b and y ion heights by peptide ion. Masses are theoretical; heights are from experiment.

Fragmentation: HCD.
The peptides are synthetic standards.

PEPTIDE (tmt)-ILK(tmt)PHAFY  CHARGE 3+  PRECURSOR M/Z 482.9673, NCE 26
182.081 70 y1+
329.150 210 y2+
343.254 20 b1+
400.187 20 y3+
407.302 539 b3++
455.828 200 b4++
456.338 100 b2+
524.358 999 b5++
537.246 10 y4+
559.876 839 b6++
633.410 90 b7++
634.298 30 y5+

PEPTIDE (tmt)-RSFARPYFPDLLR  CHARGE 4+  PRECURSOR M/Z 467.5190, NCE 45
175.119 999 y1+
193.639 130 b1++
237.155 50 b2++
283.175 30 b5+++
288.203 130 y2+
307.187 40 y5++
310.690 80 b3++
315.526 30 b6+++
346.208 120 b4++
369.880 60 b7+++
386.271 50 b1+
401.287 679 y3+
418.903 40 b8+++
424.259 50 b5++
451.254 30 b9+++
462.253 50 y7++
472.785 30 b6++
473.303 10 b2+
489.596 130 b10+++
516.314 340 y4+
554.317 70 b7++
613.367 410 y5+
620.372 50 b3+
627.851 40 b8++
676.377 50 b9++
691.409 150 b4+
733.891 110 b10++
741.399 20 y12++
760.435 70 y6+
923.499 40 y7+
1020.551 70 y8+

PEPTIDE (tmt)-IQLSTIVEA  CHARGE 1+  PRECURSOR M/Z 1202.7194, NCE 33
343.254 450 b1+
471.313 889 b2+
584.397 579 b3+
671.429 589 b4+
772.477 999 b5+
860.472 10 y8+
885.561 789 b6+
984.629 559 b7+
1113.672 340 b8+

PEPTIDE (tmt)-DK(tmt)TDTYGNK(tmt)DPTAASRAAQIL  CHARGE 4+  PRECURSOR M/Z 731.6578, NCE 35
132.102 30 y1+
245.186 20 y2+
345.197 110 b1+
351.731 20 b2++
402.255 30 b3++
459.768 519 b4++
510.292 50 b5++
562.323 10 y14+++
570.992 50 b9+++
591.824 40 b6++
609.335 999 b10+++
620.335 30 b7++
641.686 10 b11+++
669.367 30 y17+++
675.368 60 b12+++
677.356 30 b8++
699.047 30 b13+++
722.726 40 b14+++
741.392 30 y19+++
751.737 20 b15+++
758.452 20 y7+
829.489 30 y8+
860.478 30 y20+++
871.492 30 y15++
893.815 40 b19+++
900.526 40 y9+
913.499 40 b10++
918.530 40 b4+
1001.574 20 y10+
1003.547 50 y17++
1019.577 10 b5+
1098.627 410 y11+
1213.654 30 y12+

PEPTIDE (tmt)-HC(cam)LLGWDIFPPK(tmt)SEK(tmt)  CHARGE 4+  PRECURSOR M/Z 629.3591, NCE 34
264.134 60 b2++
320.676 100 b3++
349.559 10 y5+++
367.229 40 b1+
376.276 30 y1+
377.218 50 b4++
381.909 200 y6+++
405.728 60 b5++
430.932 10 y7+++
475.308 30 y4++
498.768 30 b6++
523.834 220 y5++
527.260 70 b2+
556.281 400 b7++
572.361 999 y6++
592.350 20 y3+
612.823 30 b8++
640.344 100 b3+
645.895 300 y7++
702.437 60 y8++
753.428 70 b4+
759.950 80 y9++
810.449 70 b5+
852.990 10 y10++
881.501 20 y11++
1046.661 10 y5+
1111.556 40 b7+
1143.714 20 y6+
1224.640 10 b8+

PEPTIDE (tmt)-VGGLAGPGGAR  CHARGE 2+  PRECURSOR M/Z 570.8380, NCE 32
175.119 500 y1+
329.239 624 b1+
386.260 125 b2+
443.282 125 b3+
514.273 250 y6+
556.366 500 b4+
585.310 250 y7+
627.403 500 b5+
684.424 624 b6+
755.416 125 y9+
812.437 999 y10+
838.498 125 b8+
895.520 125 b9+
966.557 250 b10+

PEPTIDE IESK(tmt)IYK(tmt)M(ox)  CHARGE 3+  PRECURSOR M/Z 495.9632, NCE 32
166.053 180 y1+
243.134 230 b2+
330.166 40 b3+
343.691 40 y3++
344.216 130 b4++
400.233 20 y4++
523.311 430 y2+
578.862 90 y5++
622.378 999 y6++
660.918 130 b7++
686.374 450 y3+
686.899 320 y7++
687.424 440 b4+
799.459 100 y4+
800.508 50 b5+